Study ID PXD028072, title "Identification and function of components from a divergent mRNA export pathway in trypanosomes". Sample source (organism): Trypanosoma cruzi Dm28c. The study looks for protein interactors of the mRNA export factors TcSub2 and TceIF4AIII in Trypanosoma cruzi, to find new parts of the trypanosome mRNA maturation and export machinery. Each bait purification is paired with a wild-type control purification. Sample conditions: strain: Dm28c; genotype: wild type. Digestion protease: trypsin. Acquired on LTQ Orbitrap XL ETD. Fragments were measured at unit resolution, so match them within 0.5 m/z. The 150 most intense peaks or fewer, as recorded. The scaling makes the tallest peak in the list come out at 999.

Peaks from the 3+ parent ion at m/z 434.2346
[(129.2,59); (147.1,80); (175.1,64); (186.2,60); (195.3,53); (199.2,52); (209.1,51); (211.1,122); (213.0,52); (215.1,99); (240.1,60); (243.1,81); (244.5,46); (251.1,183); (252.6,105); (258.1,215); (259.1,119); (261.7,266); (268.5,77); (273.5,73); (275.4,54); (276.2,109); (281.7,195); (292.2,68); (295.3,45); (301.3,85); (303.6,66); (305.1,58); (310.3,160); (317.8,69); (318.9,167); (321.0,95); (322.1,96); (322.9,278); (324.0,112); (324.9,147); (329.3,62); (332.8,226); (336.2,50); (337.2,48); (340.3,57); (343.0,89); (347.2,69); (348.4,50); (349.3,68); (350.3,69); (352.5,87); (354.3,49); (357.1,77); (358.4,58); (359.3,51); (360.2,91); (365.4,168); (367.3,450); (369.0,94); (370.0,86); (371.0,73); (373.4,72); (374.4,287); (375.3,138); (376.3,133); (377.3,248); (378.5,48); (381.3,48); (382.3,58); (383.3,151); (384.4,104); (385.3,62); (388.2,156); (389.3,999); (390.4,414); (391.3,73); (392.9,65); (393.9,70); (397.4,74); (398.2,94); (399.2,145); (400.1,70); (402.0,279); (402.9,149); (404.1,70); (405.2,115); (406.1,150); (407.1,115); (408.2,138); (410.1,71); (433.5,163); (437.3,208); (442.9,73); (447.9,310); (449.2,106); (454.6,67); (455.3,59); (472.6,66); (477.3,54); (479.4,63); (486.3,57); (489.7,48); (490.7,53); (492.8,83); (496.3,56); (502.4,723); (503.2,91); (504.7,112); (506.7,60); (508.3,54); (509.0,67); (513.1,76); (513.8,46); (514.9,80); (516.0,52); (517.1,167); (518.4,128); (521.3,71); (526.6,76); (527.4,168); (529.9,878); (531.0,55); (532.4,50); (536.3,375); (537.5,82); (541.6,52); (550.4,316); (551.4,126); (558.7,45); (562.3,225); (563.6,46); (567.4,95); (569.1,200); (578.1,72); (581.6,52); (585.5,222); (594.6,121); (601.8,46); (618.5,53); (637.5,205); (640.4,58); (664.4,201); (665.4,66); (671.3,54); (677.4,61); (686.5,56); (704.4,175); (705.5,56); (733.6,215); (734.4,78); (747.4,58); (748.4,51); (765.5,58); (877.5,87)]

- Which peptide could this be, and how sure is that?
  LHGEINTFIEK (99%)

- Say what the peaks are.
  147.1 -> y1, 251.1 -> b2, 276.2 -> y2, 332.8 -> b6^2, 367.3 -> y6-18^2, 383.3 -> b7^2, 389.3 -> y3, 437.3 -> b4, 447.9 -> b8-18^2, 536.3 -> y4, 537.5 -> y4 13C, 550.4 -> b5, 551.4 -> b5 13C, 594.6 -> y10^2, 637.5 -> y5, 664.4 -> b6, 665.4 -> b6 13C, 765.5 -> b7

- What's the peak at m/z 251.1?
  Ion b2 is the peak at m/z 251.1: the first 2 residues (LH), charge 1+.

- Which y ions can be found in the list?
  y1, y2, y3, y4, y5 and y10.

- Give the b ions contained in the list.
  b2, b4, b5, b6 and b7.

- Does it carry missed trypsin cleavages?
  Missed cleavages: none.